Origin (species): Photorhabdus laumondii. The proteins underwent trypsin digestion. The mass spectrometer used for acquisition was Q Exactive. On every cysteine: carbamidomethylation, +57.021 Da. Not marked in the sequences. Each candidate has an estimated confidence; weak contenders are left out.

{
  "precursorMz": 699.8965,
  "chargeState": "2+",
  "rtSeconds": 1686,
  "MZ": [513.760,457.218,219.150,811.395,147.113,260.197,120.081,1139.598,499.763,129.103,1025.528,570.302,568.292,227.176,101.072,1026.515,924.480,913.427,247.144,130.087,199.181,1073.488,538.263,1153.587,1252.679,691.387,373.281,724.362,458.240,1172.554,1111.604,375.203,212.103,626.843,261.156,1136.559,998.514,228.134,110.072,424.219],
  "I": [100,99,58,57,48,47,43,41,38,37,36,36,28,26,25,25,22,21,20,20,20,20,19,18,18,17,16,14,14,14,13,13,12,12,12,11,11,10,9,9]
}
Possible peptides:
1. HRYEVNNLLLK, secure, 98%
Molecular formula: C63H103N19O17 | Matched intensity: 48% | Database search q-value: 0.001 | Taxon: Photorhabdus laumondii | Neutral mass: 1397.778 Da | Order not fixed by the main ion series: H1-N7
Peak annotations:
* 110.072 = Imm-H
* 129.103 = y1-H2O
* 130.087 = y1-NH3
* 147.113 = y1
* 199.181 = int LL-CO
* 227.176 = int LL
* 228.134 = int NL
* 260.197 = y2
* 373.281 = y3
* 513.760 = b8^2
* 570.302 = b9^2
* 626.843 = b10^2
* 691.387 = precursor-NH3^2
* 913.427 = b7
* 998.514 = a8
* 1026.515 = b8
* 1111.604 = a9
* 1139.598 = b9
* 1252.679 = b10
Looks chimeric with: FVQTISSVNYNK (2+), giving b2 247.144, y2 261.156, b3 375.203, y3 424.219, y4 538.263, y6 724.362, y7 811.395, y8 924.480, y9 1025.528, y10 1153.587